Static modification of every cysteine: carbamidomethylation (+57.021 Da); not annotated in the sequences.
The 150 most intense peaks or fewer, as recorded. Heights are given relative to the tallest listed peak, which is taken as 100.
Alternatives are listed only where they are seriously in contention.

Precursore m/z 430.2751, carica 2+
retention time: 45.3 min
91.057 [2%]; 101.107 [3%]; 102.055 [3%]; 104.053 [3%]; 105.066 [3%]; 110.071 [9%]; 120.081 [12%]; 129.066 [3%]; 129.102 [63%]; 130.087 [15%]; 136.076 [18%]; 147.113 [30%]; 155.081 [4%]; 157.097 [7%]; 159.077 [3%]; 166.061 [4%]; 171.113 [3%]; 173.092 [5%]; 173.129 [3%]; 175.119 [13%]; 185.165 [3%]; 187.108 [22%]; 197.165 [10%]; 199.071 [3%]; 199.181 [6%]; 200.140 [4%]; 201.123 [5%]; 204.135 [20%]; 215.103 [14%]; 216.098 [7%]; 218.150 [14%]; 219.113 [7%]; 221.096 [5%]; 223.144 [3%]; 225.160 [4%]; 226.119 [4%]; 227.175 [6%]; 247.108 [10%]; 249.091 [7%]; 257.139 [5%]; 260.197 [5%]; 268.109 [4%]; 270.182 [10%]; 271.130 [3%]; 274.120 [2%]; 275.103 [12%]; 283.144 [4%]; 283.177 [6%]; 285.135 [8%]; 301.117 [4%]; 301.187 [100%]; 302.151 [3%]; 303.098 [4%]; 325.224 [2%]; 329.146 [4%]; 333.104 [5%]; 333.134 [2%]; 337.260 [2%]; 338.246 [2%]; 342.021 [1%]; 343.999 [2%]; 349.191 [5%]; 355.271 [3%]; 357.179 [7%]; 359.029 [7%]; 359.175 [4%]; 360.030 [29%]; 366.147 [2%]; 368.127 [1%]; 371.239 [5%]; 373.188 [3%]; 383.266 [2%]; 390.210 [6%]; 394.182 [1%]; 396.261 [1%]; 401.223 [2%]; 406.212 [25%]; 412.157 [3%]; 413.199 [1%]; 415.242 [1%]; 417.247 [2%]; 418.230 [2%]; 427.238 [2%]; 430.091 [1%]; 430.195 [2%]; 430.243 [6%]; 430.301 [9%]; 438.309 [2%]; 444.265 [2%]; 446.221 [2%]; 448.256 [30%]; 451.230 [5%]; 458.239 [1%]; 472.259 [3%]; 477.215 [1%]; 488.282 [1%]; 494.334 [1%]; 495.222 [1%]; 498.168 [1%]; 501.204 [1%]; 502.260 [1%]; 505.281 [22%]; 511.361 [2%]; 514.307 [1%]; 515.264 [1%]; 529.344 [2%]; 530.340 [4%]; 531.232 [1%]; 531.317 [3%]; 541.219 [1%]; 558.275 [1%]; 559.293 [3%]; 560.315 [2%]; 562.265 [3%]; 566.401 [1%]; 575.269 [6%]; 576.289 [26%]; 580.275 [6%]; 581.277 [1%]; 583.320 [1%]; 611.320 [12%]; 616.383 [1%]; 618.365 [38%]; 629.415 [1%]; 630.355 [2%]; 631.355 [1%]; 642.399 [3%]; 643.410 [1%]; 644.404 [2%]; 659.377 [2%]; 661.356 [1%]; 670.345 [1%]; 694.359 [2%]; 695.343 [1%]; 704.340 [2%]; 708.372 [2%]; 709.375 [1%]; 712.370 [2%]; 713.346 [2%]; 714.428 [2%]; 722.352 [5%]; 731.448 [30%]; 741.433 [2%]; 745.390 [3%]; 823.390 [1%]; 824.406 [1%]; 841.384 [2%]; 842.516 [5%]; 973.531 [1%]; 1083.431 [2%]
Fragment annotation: 101.107: a1 | 104.053: imm. M | 129.102: y1-H2O | 130.087: y1-NH3 | 147.113: y1 | 200.140: y2-H2O | 201.123: y2-NH3 | 218.150: y2 | 225.160: b2-NH3 | 270.182: int(LVG) | 337.260: b3-H2O | 338.246: b3-NH3 | 349.191: y3 | 355.271: b3 | 359.175: int(VGMA) | 383.266: int(LLVG) | 401.223: int(LVGM) | 406.212: y4 | 494.334: b5-NH3 | 505.281: y5 | 511.361: b5 | 618.365: y6 | 642.399: b6 | 714.428: y7-NH3 | 731.448: y7
Peptide candidates:
#1 KLLVGMAK [very high]
Mods: none
Chemical formula: C39H74N10O9S
Mass error: -0.5 ppm
Intensity explained: 31%
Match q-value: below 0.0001
Precursor neutral mass: 858.536 Da
Stretches of unproven order: none
Probable co-eluting peptide: M(ox)TYFPGK (2+, m/z 430.20): 204.135: y2 | 249.091: b2 | 301.187: y3 | 412.157: b3 | 448.256: y4 | 611.320: y5 | 712.370: y6

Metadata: The sample: organism: Cuerna striata; material: spermatostyles (pooled from several males); extract: SDS-PAGE gel slice, in-gel tryptic digest; fraction: gel slice 4. The protease here was trypsin. Spectra from Orbitrap Fusion Lumos.